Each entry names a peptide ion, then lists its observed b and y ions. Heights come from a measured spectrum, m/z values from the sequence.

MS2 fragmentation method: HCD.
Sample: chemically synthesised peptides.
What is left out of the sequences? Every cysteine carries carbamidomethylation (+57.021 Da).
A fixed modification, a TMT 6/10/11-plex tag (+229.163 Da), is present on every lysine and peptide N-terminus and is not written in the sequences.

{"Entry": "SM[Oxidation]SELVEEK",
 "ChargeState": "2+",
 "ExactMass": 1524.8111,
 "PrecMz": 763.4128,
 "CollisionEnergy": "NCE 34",
 "mz_array": [317.202, 376.276, 464.238, 505.318, 551.270, 634.361, 680.312, 733.429, 793.396, 846.513, 892.465, 975.556, 1021.507, 1062.588, 1150.550, 1209.623],
 "intensity_array": [529, 999, 140, 749, 60, 699, 260, 490, 210, 310, 170, 180, 100, 190, 90, 20],
 "annotation": ["b(1)", "y(1)", "b(2)", "y(2)", "b(3)", "y(3)", "b(4)", "y(4)", "b(5)", "y(5)", "b(6)", "y(6)", "b(7)", "y(7)", "b(8)", "y(8)"]}

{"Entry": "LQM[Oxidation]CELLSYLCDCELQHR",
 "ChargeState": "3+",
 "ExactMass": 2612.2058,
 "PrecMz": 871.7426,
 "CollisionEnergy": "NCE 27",
 "mz_array": [175.119, 312.178, 421.701, 440.236, 471.313, 553.320, 559.229, 615.771, 618.348, 682.363, 697.303, 740.819, 842.394, 907.422, 957.421, 1020.506, 1117.451, 1133.590, 1230.535, 1393.599, 1480.631],
 "intensity_array": [350, 490, 380, 390, 120, 140, 430, 460, 210, 120, 140, 400, 260, 719, 490, 719, 999, 360, 509, 170, 190],
 "annotation": ["y(1)", "y(2)", "y(6)++", "y(3)", "b(2)", "y(4)", "y(8)++", "y(9)++", "b(3)", "y(5)", "y(10)++", "y(11)++", "y(6)", "b(5)", "y(7)", "b(6)", "y(8)", "b(7)", "y(9)", "y(10)", "y(11)"]}

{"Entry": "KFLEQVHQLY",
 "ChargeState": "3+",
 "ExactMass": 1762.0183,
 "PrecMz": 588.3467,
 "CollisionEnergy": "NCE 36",
 "mz_array": [182.081, 294.218, 295.165, 367.752, 424.294, 488.815, 552.845, 587.428, 602.379, 670.908, 734.937, 847.581, 976.623, 1104.682, 1203.750],
 "intensity_array": [50, 20, 20, 20, 50, 200, 999, 20, 839, 170, 20, 10, 40, 80, 80],
 "annotation": ["y(1)", "b(1)++", "y(2)", "b(2)++", "b(3)++", "b(4)++", "b(5)++", "b(1)", "b(6)++", "b(7)++", "b(8)++", "b(3)", "b(4)", "b(5)", "b(6)"]}

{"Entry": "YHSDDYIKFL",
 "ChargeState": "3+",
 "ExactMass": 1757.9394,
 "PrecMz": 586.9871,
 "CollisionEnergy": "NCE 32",
 "mz_array": [132.102, 265.650, 279.170, 309.166, 366.679, 393.234, 424.193, 505.724, 530.292, 562.267, 617.324, 636.428, 732.351, 740.895, 749.512, 847.378, 912.576, 1010.442, 1027.603],
 "intensity_array": [21, 74, 95, 105, 263, 42, 999, 463, 158, 74, 21, 652, 32, 210, 158, 158, 63, 137, 42],
 "annotation": ["y(1)", "b(2)++", "y(2)", "b(3)++", "b(4)++", "b(1)", "b(5)++", "b(6)++", "b(2)", "b(7)++", "b(3)", "y(3)", "b(4)", "b(8)++", "y(4)", "b(5)", "y(5)", "b(6)", "y(6)"]}

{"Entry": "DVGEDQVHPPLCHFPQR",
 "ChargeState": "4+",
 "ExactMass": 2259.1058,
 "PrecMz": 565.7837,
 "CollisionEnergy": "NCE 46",
 "mz_array": [175.119, 200.619, 303.178, 342.682, 345.197, 400.230, 422.698, 444.266, 479.240, 501.287, 527.766, 547.299, 555.275, 576.293, 603.801, 606.290, 630.330, 684.358, 708.870, 745.357, 844.388, 857.414, 873.415, 957.472, 958.465, 972.484, 1054.525, 1109.542, 1151.578],
 "intensity_array": [549, 40, 90, 50, 460, 999, 50, 280, 20, 290, 90, 350, 130, 80, 70, 20, 290, 160, 30, 659, 120, 10, 480, 50, 30, 230, 90, 50, 40],
 "annotation": ["y(1)", "y(3)++", "y(2)", "y(5)++", "b(1)", "y(3)", "y(6)++", "b(2)", "y(7)++", "b(3)", "y(8)++", "y(4)", "b(8)++", "y(9)++", "b(9)++", "y(15)+++", "b(4)", "y(5)", "b(11)++", "b(5)", "y(6)", "b(13)++", "b(6)", "y(7)", "y(16)++", "b(7)", "y(8)", "b(8)", "y(9)"]}

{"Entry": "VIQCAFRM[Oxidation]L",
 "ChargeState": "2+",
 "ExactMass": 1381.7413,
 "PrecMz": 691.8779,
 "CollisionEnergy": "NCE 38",
 "mz_array": [132.102, 279.137, 329.239, 435.238, 442.323, 552.813, 570.381, 582.307, 626.331, 653.344, 730.412, 801.449, 813.375, 941.433, 948.517, 1054.517],
 "intensity_array": [30, 80, 999, 20, 460, 759, 410, 20, 90, 20, 300, 480, 20, 50, 220, 60],
 "annotation": ["y(1)", "y(2)", "b(1)", "y(3)", "b(2)", "b(7)++", "b(3)", "y(4)", "b(8)++", "y(5)", "b(4)", "b(5)", "y(6)", "y(7)", "b(6)", "y(8)"]}

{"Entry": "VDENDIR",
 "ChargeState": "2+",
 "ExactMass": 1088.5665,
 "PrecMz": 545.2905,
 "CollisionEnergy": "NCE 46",
 "mz_array": [175.119, 288.203, 329.239, 444.266, 517.273, 573.308, 646.315, 687.351, 761.342, 802.378],
 "intensity_array": [480, 999, 90, 180, 20, 80, 40, 50, 10, 110],
 "annotation": ["y(1)", "y(2)", "b(1)", "b(2)", "y(4)", "b(3)", "y(5)", "b(4)", "y(6)", "b(5)"]}

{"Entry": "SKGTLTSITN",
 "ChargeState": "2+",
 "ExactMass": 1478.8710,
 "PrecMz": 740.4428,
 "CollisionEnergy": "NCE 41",
 "mz_array": [133.061, 234.108, 317.202, 473.310, 523.834, 567.350, 623.892, 674.416, 731.482, 832.529, 945.613, 1046.661, 1133.693, 1246.777],
 "intensity_array": [170, 230, 40, 450, 869, 999, 100, 80, 80, 140, 130, 160, 180, 20],
 "annotation": ["y(1)", "y(2)", "b(1)", "b(5)++", "b(6)++", "b(7)++", "b(8)++", "b(9)++", "b(3)", "b(4)", "b(5)", "b(6)", "b(7)", "b(8)"]}

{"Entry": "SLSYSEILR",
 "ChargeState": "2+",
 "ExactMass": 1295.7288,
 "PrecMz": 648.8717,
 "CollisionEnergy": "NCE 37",
 "mz_array": [175.119, 288.203, 317.202, 401.287, 430.286, 517.318, 530.330, 617.362, 680.382, 767.414, 780.425, 867.457, 896.456, 980.541, 1009.540, 1122.624],
 "intensity_array": [799, 90, 280, 250, 140, 230, 40, 70, 190, 260, 100, 240, 999, 160, 310, 170],
 "annotation": ["y(1)", "y(2)", "b(1)", "y(3)", "b(2)", "b(3)", "y(4)", "y(5)", "b(4)", "b(5)", "y(6)", "y(7)", "b(6)", "y(8)", "b(7)", "b(8)"]}